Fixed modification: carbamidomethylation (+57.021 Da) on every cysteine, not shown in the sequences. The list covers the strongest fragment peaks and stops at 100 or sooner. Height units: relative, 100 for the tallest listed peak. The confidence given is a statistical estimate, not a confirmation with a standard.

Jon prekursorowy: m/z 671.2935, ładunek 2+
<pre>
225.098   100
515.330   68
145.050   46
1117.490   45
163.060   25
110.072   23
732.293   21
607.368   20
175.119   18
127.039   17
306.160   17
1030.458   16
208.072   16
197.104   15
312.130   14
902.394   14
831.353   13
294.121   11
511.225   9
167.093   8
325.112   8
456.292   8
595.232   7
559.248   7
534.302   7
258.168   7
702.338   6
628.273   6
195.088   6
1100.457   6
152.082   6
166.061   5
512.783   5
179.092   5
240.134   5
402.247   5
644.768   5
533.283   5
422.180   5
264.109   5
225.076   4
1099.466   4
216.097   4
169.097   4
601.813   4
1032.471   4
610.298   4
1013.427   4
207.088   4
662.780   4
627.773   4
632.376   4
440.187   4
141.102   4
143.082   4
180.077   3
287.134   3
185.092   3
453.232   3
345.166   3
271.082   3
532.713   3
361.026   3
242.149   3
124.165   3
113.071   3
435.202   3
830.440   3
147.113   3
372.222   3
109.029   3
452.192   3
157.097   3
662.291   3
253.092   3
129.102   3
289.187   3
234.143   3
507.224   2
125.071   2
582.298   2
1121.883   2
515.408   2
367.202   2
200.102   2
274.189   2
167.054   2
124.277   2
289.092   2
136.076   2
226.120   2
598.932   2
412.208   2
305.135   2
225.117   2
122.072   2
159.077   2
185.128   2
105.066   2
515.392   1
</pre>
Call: SHSQAVHCEMR
Confidence: confident
Mods: only the fixed ones | Formula: C52H84N20O18S2 | Calculated mass: 1340.5714 Da | Precursor error: +0.8 ppm | Share of listed intensity explained: 48% | Bonds covered: 10 of 10 | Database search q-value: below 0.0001 | Source protein: Flagellar associated protein (CHLRE_16g654150v5, A0A2K3CT22) | Position in protein: 375-385 | Organism: Chlamydomonas reinhardtii | Observed mass: 1340.572 Da
Fragment assignments: 175.12 (y_1) | 306.16 (y_2) | 435.20 (y_3) | 595.23 (y_4) | 732.29 (y_5) | 831.35 (y_6) | 902.39 (y_7) | 1030.46 (y_8) | 1117.49 (y_9) | 559.25 (y_9 2+) | 627.77 (y_10 2+) | 225.10 (b_2) | 312.13 (b_3) | 440.19 (b_4) | 511.23 (b_5) | 610.30 (b_6) | 1013.43 (y_8-NH3) | 507.22 (y_8-NH3 2+) | 1099.47 (y_9-H2O) | 1100.46 (y_9-NH3) | 207.09 (b_2-H2O) | 294.12 (b_3-H2O) | 422.18 (b_4-H2O) | 197.10 (a_2) | 582.30 (a_6) | 662.29 (precursor-H2O 2+) | 662.78 (precursor-NH3 2+) | 200.10 (int. QA) | 216.10 (int. SQ) | 287.13 (int. SQA) | 110.07 (imm(H))

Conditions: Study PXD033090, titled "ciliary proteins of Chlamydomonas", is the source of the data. Species of origin: Chlamydomonas reinhardtii. The sample: strain: 21gr (CC-1690, mt+); genotype: wild type; material: cilia. Cleavage enzyme: trypsin. Peptides were fragmented with HCD and the spectra were recorded on Q Exactive HF.